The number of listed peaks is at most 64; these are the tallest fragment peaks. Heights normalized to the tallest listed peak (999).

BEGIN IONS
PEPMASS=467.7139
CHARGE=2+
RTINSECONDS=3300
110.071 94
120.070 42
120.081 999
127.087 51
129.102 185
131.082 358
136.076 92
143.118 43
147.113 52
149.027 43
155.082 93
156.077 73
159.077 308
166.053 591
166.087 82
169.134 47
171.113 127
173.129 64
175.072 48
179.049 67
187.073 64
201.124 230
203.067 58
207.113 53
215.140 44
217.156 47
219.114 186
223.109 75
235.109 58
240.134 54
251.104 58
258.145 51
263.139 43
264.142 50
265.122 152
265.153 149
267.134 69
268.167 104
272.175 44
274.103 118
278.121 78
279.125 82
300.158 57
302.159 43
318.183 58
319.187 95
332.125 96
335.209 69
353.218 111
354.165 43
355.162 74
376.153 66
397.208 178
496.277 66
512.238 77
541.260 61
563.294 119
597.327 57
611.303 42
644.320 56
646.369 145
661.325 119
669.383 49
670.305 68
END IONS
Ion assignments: y1 166.053; y2 265.122; y6 661.325; b2 159.077; b3 274.103; b6 541.260; b7 670.305; y2-CH4SO 201.124; y3-H2O 376.153; y6-CH4SO 597.327; a2 131.082; int PGL 268.167; int GLE 300.158; int PGLE 397.208; int PGLEV 496.277
Match: SADPGLEVM(+15.99)
P(correct): 99%
Other candidates: nothing close
Precursor mass error: +2.0 ppm; Protein match: Apoptosis-inducing factor 1, mitochondrial (aifm1, A0A8M2BCB6); Residues: 460-468; Neutral mass: 933.413 Da; Residues whose order the peaks leave open: S1-A2, P4-L6

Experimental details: The sample comes from Danio rerio. Sample details: material: gut; genotype: wild type. The peptides come from proteins digested with trypsin. Acquisition details: instrument Orbitrap Exploris 480, fragmentation HCD.